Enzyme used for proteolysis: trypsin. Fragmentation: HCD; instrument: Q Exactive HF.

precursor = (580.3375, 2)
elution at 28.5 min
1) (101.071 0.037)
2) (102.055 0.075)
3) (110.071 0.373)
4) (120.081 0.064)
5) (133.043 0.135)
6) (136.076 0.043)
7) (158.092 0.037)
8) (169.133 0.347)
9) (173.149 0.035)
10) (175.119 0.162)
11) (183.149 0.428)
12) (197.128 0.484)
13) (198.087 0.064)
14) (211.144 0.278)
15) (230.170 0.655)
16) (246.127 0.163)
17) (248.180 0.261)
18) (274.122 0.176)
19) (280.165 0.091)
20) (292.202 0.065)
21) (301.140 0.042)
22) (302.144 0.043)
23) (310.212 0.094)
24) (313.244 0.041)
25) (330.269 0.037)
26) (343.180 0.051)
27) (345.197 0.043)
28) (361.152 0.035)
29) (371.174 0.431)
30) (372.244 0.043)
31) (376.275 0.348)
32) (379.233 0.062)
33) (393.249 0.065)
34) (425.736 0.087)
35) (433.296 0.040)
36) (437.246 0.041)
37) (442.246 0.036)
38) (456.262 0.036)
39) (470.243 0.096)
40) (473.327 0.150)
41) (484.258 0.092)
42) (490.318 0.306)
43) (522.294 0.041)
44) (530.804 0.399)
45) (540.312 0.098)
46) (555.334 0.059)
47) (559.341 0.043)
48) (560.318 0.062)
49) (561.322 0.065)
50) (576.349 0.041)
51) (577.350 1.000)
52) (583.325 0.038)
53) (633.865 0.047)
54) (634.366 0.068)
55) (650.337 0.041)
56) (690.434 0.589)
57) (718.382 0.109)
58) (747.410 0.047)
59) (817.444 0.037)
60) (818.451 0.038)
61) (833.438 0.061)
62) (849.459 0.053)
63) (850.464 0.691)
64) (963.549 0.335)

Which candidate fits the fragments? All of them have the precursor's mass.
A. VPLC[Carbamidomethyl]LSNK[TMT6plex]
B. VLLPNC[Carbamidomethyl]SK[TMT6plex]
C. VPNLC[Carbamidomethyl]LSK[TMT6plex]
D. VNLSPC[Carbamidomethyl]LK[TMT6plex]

The answer is A. b and y ions matched to peaks: 12 for A, 2 for B, 4 for C and 2 for D.

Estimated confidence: 99%
Matched peaks: 577.350 [y3] | 850.464 [y5] | 230.170 [cleaved tag] | 690.434 [y4] | 197.128 [b2] | 371.174 [int(PLC[Carbamidomethyl])] | 183.149 [int(PL-CO)] | 530.804 [y7 2+] | 376.275 [y1] | 169.133 [a2] | 963.549 [y6] | 490.318 [y2] | 211.144 [int(PL)] | 274.122 [int(LC[Carbamidomethyl])] | 246.127 [int(LC[Carbamidomethyl]-CO)] | 133.043 [imm. C(cam)] | 470.243 [b4] | 310.212 [b3] | 484.258 [int(PLC[Carbamidomethyl]L)] | 425.736 [y5 2+] | 292.202 [b3-H2O] | 560.318 [y3-NH3] | 833.438 [y5-NH3] | 555.334 [a5] | 559.341 [y3-H2O] | 522.294 [y7-NH3 2+] | 583.325 [b5] | 442.246 [a4] | 361.152 [int(C[Carbamidomethyl]LS)]